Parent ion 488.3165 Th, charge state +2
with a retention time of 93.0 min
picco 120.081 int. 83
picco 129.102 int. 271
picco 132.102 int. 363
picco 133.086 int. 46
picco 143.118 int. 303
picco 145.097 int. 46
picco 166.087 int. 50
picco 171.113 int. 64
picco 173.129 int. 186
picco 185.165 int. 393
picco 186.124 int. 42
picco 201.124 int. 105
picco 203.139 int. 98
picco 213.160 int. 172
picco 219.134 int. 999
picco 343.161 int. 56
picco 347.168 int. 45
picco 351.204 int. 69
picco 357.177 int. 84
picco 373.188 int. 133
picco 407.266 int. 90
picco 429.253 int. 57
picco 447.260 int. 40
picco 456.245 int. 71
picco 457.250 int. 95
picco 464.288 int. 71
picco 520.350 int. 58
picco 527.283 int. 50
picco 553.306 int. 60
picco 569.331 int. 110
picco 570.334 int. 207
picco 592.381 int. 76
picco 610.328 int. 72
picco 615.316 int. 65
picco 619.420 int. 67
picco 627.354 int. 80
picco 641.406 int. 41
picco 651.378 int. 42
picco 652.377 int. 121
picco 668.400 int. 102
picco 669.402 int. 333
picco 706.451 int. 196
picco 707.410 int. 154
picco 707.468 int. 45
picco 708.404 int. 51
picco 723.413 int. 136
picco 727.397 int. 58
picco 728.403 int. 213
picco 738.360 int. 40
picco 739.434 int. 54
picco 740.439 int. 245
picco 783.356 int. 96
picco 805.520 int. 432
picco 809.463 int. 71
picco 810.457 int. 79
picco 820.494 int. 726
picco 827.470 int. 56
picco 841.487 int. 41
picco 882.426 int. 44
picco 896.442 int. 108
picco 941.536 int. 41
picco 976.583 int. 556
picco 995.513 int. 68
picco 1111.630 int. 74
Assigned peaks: y7 = 805.520, a2 = 143.118, y1-H2O = 129.102, y6 = 706.451, y3 = 407.266, imm. F = 120.081, y5 = 619.420, b2 = 171.113, y4 = 520.350
First choice: AVVSVIFLK (prob. 0.90)
Modified residues: none | Precursor error: +2.0 ppm | Bond coverage: 5 of 8 | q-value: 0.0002 | Source protein: Protein O-mannosyl-transferase TMTC3 (TMTC3, Q6ZXV5) | Organism: Homo sapiens | Observed mass: 974.618 Da | Stretches of unproven order: A1-V2, F7-K9
Another precursor seems to contribute: GVLDKLFGK, charge 2, m/z 488.80; its peaks: y3 = 351.204, y4 = 464.288, y5 = 592.381, y6 = 707.410, y7 = 820.494

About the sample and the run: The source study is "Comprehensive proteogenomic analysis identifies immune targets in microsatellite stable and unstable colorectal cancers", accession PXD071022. The biological source of the sample is Homo sapiens. The sample: material: primary tumor tissue (colon); clinical group: colorectal adenocarcinoma; extract: HLA class I peptides (W6/32 immunoprecipitation). Enzyme field: none; sample not digested. Acquisition instrument: Orbitrap Ascend.